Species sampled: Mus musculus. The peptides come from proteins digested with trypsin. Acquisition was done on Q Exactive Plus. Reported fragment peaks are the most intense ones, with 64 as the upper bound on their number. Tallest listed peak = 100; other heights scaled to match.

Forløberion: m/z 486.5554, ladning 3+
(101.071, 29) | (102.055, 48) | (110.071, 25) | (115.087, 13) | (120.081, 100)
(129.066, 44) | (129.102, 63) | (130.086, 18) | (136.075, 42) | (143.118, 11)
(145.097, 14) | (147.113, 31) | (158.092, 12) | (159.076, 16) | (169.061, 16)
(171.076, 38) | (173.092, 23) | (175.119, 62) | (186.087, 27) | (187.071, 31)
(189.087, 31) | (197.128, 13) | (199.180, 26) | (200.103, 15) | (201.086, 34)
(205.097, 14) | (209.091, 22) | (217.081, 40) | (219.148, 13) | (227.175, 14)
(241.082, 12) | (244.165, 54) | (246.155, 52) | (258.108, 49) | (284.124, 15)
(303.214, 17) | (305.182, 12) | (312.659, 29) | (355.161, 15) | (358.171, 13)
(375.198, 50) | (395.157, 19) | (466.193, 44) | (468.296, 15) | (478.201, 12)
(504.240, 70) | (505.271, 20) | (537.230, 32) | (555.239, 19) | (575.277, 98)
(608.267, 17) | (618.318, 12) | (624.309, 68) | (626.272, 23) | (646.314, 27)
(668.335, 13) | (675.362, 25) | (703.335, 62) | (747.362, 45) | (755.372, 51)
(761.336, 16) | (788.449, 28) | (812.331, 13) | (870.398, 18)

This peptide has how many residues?
15 residues.

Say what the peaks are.
175.119: y1, 246.155: y2, 375.198: y3, 504.240: y4, 575.277: y5, 646.314: y6, 703.335: y7, 284.124: b3, 555.239: b6, 626.272: b7, 158.092: y1-NH3, 358.171: y3-NH3, 209.091: b2-H2O, 395.157: b4-H2O, 466.193: b5-H2O, 537.230: b6-H2O, 608.267: b7-H2O, 102.055: a1, 200.103: int(GAA), 258.108: int(GEA), 355.161: int(PGEA)

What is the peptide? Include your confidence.
EPGEAAAEGAAEEAR
Reliability: 0.99

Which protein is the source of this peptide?
Golgi resident protein GCP60 (Acbd3, Q8BMP6), residues 56 to 70.

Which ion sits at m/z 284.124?
The signal at m/z 284.124 corresponds to b3, namely the first 3 residues (EPG), charge 1+.

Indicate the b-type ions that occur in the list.
b3, b6 and b7.